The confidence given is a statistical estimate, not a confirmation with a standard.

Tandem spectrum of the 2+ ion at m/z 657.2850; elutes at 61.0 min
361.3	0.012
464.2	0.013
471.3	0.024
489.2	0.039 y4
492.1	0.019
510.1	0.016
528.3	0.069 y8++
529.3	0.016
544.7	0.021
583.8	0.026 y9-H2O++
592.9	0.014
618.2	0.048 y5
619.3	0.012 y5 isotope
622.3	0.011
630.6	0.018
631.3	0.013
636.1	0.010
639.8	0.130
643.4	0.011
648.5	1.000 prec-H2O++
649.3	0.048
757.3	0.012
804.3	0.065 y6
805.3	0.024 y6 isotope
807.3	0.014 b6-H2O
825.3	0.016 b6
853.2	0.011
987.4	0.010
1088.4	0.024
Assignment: EENHWEGAWR, probability 99%
Mass error: -2.3 ppm | Explained intensity: 75% | Bonds covered: 4 of 9 | Precursor neutral mass: 1312.555 Da

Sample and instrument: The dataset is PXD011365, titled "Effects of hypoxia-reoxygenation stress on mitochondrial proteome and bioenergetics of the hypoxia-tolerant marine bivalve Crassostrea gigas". Taxonomy: Magallana gigas. Experimental condition: material: gill mitochondria; extract: phosphoprotein-enriched mitochondrial proteins. Digestion protease: trypsin. Fragmentation technique: CID. Low-resolution MS/MS; allow 0.5 m/z on fragment masses.